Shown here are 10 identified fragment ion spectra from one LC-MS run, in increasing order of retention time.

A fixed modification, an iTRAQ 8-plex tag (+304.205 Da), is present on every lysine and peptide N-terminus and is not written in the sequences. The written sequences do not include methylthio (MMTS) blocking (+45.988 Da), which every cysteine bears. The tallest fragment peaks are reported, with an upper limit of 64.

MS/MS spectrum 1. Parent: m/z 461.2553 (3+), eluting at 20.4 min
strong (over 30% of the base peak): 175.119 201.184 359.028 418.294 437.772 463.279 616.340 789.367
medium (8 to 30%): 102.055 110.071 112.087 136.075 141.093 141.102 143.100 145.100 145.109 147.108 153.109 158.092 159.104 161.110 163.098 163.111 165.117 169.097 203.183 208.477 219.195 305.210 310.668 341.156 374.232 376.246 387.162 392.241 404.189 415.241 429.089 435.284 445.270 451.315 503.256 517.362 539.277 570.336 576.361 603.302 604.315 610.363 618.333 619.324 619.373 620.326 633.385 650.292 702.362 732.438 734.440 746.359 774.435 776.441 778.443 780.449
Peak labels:
y1	175.119
y5	620.326
y5++	310.668
b1	392.241
b2	463.279
b3	576.361
b4	633.385
b9++	604.315
y1-NH3	158.092
y3-NH3	415.241
y5-NH3	603.302
y7-NH3	789.367
b2-H2O	445.270
a2	435.284
imm E	102.055
imm R-NH3	112.087
intact tag	305.210
First choice: SAIGEGMTRR
Estimated probability: 0.99
Precursor error: -0.7 ppm; Backbone bonds with an ion: 6 of 9

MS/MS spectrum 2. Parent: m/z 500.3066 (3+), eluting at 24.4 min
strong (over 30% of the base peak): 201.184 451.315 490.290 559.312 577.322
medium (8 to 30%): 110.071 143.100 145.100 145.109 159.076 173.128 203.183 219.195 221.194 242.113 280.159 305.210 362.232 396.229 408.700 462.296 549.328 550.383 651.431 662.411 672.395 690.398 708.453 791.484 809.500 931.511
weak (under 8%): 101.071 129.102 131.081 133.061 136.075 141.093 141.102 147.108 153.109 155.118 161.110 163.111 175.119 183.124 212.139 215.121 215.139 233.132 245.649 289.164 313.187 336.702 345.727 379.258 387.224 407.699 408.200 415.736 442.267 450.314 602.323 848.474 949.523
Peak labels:
y1	451.315
y2	550.383
y3	651.431
y4	708.453
y5	809.500
b1	362.232
b2	490.290
b3	577.322
b6	848.474
b7	949.523
y4-H2O++	345.727
y5-H2O	791.484
b3-H2O	559.312
b4-H2O	672.395
b7-H2O	931.511
a2	462.296
a3	549.328
internal TG-CO	131.081
internal TG	159.076
internal LT	215.139
imm Q	101.071
intact tag	305.210
First choice: GQSLTGTVK
Estimated probability: 0.99
Precursor error: +0.2 ppm; Backbone bonds with an ion: 8 of 8; Protein: Elongation factor Ts, mitochondrial (EFTS, A0A9R1KYH3); Position in protein: 257-265

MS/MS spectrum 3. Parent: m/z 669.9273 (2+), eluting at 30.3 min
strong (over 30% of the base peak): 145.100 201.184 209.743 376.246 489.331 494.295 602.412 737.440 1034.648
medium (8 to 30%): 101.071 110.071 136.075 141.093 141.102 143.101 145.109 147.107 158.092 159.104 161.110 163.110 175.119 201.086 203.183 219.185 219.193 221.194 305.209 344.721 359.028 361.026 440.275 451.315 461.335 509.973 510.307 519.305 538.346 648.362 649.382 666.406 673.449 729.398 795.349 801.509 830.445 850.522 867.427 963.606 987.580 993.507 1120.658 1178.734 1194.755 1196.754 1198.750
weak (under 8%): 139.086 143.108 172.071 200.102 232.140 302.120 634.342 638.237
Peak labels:
y1	451.315
y2	538.346
y3	666.406
y4	737.440
y5	850.522
y6	963.606
b1	376.246
b2	489.331
b3	602.412
b4	673.449
b5	801.509
y3-NH3	649.382
a2	461.335
imm Q	101.071
intact tag	305.209
First choice: ALLAQSK
Estimated probability: 0.99
Precursor error: -6.8 ppm; Backbone bonds with an ion: 6 of 6

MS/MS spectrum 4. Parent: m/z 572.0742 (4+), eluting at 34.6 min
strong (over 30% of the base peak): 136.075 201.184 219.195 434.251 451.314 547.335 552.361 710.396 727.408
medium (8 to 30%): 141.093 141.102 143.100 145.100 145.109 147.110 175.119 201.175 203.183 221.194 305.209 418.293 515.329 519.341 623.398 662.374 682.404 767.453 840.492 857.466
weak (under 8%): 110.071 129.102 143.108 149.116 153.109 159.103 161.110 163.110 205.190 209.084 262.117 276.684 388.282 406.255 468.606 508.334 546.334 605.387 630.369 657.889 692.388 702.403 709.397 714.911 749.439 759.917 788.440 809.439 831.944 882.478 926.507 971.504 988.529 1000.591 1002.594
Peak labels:
y1	451.314
y2	552.361
y2++	276.684
y3	623.398
y5	767.453
y6	882.478
y7++	657.889
y8++	714.911
b1	434.251
b2	547.335
b3	710.396
b4	857.466
b5	971.504
b6++	702.403
b7++	759.917
b9++	831.944
y3-H2O	605.387
y5-H2O	749.439
b3-H2O	692.388
a1	406.255
a2	519.341
a3	682.404
internal FN	262.117
internal NKD	662.374
internal FNKD	809.439
imm Y	136.075
intact tag	305.209
First choice: ELYFNKDGSATK
Estimated probability: 0.99
Precursor error: -6.7 ppm; Backbone bonds with an ion: 10 of 11

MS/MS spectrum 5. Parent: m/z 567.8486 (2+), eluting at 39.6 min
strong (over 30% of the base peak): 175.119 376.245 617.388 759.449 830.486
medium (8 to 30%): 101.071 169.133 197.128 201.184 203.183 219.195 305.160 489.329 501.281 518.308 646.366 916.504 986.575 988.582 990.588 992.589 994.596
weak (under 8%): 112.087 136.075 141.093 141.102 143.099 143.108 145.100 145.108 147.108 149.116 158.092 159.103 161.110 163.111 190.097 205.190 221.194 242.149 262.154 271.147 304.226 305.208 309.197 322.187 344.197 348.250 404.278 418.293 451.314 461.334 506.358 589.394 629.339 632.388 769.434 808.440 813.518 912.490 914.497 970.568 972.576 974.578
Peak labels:
y1	175.119
y2	322.187
y4	518.308
y5	646.366
y6	759.449
b1	376.245
b2	489.329
b3	617.388
b5	813.518
y1-NH3	158.092
y2-NH3	305.160
y4-NH3	501.281
y5-NH3	629.339
a1	348.250
a2	461.334
a3	589.394
internal PVF	344.197
imm Q	101.071
imm R-NH3	112.087
First choice: ALQPVFR
Estimated probability: 0.99
Precursor error: -3.3 ppm; Backbone bonds with an ion: 5 of 6

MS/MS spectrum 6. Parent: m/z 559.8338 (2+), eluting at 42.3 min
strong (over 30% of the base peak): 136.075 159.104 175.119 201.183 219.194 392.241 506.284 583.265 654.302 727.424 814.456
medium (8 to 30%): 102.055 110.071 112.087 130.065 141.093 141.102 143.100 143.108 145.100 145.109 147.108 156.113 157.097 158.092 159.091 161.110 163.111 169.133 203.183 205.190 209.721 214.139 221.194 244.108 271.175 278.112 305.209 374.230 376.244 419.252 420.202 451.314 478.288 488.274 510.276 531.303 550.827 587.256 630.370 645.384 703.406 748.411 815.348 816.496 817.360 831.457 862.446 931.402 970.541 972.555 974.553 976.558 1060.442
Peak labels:
y1	175.119
y4	531.303
y5	630.370
y6	727.424
b1	392.241
b4	645.384
b5	831.457
y1-NH3	158.092
y2-NH3	271.175
precursor-H2O++	550.827
imm R-NH3	112.087
imm W	159.091
intact tag	305.209
First choice: SPVGWIR
Estimated probability: 0.99
Precursor error: -1.8 ppm; Backbone bonds with an ion: 6 of 6

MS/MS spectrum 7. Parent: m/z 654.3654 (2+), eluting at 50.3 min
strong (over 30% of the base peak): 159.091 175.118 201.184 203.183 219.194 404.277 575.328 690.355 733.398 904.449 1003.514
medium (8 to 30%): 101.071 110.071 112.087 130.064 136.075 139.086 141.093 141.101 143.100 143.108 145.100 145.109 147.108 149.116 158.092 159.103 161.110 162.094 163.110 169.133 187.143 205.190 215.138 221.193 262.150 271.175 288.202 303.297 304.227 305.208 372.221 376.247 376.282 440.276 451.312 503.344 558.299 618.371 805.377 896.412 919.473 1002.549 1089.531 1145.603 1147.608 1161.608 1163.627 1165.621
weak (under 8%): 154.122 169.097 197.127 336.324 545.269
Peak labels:
y1	175.118
y2	288.202
y4	575.328
y5	690.355
y6	805.377
y7	904.449
b1	404.277
b2	503.344
b3	618.371
b4	733.398
b5	919.473
y1-NH3	158.092
y2-NH3	271.175
y3-NH3	372.221
y4-NH3	558.299
a1	376.282
internal TI-CO	187.143
internal TI-H2O	197.127
internal TI	215.138
imm R-NH3	112.087
imm W	159.091
intact tag	305.208
First choice: VVDDWTIR
Estimated probability: 0.99
Precursor error: -2.0 ppm; Backbone bonds with an ion: 7 of 7

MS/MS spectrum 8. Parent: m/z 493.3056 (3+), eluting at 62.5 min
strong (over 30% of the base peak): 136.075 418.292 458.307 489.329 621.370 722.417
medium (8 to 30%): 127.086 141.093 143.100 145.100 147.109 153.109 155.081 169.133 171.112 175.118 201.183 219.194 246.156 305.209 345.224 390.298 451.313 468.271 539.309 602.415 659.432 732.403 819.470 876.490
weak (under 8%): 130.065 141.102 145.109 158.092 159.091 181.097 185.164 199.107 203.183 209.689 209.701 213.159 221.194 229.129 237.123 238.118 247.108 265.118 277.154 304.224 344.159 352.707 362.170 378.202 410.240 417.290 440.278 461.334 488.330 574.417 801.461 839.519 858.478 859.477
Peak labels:
y1	175.118
y2	246.156
y3	345.224
y4	458.307
y5	621.370
y6	722.417
y7	819.470
y7++	410.240
y8	876.490
b1	418.292
b2	489.329
b3	602.415
b4	659.432
y1-NH3	158.092
y2-NH3	229.129
y6-H2O++	352.707
y7-H2O	801.461
y8-H2O	858.478
b6-H2O	839.519
a1	390.298
a2	461.334
a3	574.417
internal GP-CO	127.086
internal GP	155.081
internal LG	171.112
internal PT-H2O	181.097
internal LV-CO	185.164
internal PT	199.107
internal LV	213.159
internal TY-CO	237.123
internal TY-H2O	247.108
internal TY	265.118
internal YL	277.154
internal PTY-H2O	344.159
internal PTY	362.170
internal TYL	378.202
imm Y	136.075
intact tag	305.209
y8-H2O iso1	859.477
First choice: LALGPTYLVAR
Estimated probability: 0.99
Precursor error: -1.4 ppm; Backbone bonds with an ion: 10 of 10

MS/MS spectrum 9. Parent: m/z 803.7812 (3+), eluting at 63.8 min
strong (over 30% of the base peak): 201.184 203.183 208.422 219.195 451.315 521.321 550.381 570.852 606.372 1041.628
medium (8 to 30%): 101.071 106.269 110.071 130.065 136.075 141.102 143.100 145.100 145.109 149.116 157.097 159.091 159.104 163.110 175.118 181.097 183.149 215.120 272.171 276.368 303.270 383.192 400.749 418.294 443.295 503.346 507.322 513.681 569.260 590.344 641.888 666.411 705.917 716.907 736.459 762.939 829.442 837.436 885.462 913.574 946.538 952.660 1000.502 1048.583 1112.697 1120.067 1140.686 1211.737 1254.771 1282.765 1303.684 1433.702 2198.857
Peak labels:
y1	451.315
y2	550.381
y3	736.459
y4	885.462
b1	418.294
b4++	400.749
b5	913.574
b6	1041.628
b6++	521.321
b7	1140.686
b7++	570.852
b8	1211.737
b8++	606.372
b9	1282.765
b9++	641.888
b10++	705.917
b11++	762.939
b12++	837.436
a7	1112.697
a9	1254.771
imm Q	101.071
imm W	159.091
First choice: LRPEIQVAAQNCWVK
Estimated probability: 0.99
Precursor error: -2.7 ppm; Backbone bonds with an ion: 12 of 14

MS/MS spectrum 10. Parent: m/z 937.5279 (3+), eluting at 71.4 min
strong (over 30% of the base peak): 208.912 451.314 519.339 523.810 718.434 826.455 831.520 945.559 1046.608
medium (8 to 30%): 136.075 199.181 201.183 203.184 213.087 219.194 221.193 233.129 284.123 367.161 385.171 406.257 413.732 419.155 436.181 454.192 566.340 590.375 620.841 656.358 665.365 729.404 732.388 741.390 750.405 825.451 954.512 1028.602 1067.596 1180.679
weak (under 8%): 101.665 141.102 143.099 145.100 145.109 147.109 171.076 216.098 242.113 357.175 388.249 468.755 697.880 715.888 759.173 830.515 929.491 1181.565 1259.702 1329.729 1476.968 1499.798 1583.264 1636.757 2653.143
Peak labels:
y1	451.314
y2	566.340
y3	729.404
y4	826.455
y4++	413.732
y5	954.512
y6	1067.596
y7	1180.679
b1	406.257
b2	519.339
b3	590.375
b4	718.434
b5	831.520
b6	945.559
b7	1046.608
b10	1329.729
y5-H2O++	468.755
y12-H2O++	825.451
b7-H2O	1028.602
b12-H2O	1499.798
internal PD	213.087
internal NT	216.098
internal PDA	284.123
internal TPDA	385.171
imm Y	136.075
First choice: TIAQINTPDATSLLIQPYDK
Estimated probability: 0.99
Precursor error: -2.4 ppm; Backbone bonds with an ion: 15 of 19

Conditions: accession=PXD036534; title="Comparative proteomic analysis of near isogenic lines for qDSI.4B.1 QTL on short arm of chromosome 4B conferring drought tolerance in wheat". This sample is of Triticum aestivum origin. Conditions of this sample: strain: near-isogenic line pair qDSI.4B.1-8; material: flag leaf; time: 7 days after anthesis; fraction: 8. Enzyme: trypsin. Instrument used: Q Exactive HF.